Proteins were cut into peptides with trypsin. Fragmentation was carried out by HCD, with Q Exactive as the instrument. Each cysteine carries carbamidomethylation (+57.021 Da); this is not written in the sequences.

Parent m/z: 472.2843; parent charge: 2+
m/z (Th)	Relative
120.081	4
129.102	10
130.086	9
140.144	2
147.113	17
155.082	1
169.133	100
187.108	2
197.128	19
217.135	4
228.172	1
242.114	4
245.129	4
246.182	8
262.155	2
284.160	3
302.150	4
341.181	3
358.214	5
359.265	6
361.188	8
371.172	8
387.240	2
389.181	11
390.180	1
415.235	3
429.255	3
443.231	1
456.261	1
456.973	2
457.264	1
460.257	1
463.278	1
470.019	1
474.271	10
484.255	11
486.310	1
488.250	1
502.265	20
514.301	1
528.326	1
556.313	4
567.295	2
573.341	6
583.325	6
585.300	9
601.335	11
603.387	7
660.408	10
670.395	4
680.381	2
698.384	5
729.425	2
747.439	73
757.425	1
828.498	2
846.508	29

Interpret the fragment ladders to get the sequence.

Given a precursor m/z of 472.2843 and a charge of 2+, the neutral mass equals 942.554 Da.

y series (read from the C-terminus; start 19.018, water plus a proton):
y1 147.113: +128.095 = K
y2 246.182: +99.069 = V
y3 359.265: +113.083 = L/I
y5 603.387: +244.122 = a gap that could be F + P, or L/I + M
y6 660.408: +57.021 = G
y7 747.439: +87.031 = S
y8 846.508: +99.069 = V
What remains between the final y ion and the whole peptide (MH+)? 97.05 = P

Take a proton (1.007) as the start and read the b series from the N-terminus:
b2 197.128: +196.121 = a gap that could be P + V
b3 284.160: +87.032 = S
b4 341.181: +57.021 = G
b6 585.300: +244.119 = a gap that could be F + P, or L/I + M
b7 698.384: +113.084 = L/I
Mass difference, last b ion to MH+ minus H2O: 227.17 = a gap that could be K + V

Result: PVSG<244.119>LVK, incomplete where a mass is shown. L stands for leucine or isoleucine, which have the same mass.

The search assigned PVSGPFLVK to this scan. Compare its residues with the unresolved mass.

- PF: calculated 244.121, observed 244.119
Its calculated mass is 942.554 Da, and the precursor gives 942.554.

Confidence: 99%
Assignments: 147.113 -> y_1 +K; 246.182 -> y_2 +V; 359.265 -> y_3 +L; 603.387 -> y_5 +PF; 660.408 -> y_6 +G; 747.439 -> y_7 +S; 846.508 -> y_8 +V; 197.128 -> b_2 +PV; 284.160 -> b_3 +S; 341.181 -> b_4 +G; 585.300 -> b_6 +PF; 698.384 -> b_7 +L; 129.102 -> y_1-H2O; 130.086 -> y_1-NH3; 228.172 -> y_2-H2O; 729.425 -> y_7-H2O; 828.498 -> y_8-H2O; 567.295 -> b_6-H2O; 680.381 -> b_7-H2O; 169.133 -> a_2; 670.395 -> a_7; 463.278 -> p-H2O^2+; 155.082 -> int(GP); 187.108 -> int(VS); 217.135 -> int(PF-CO); 242.114 -> int(SGP); 245.129 -> int(PF); 302.150 -> int(GPF); 358.214 -> int(PFL); 389.181 -> int(SGPF); 415.235 -> int(GPFL); 120.081 -> imm F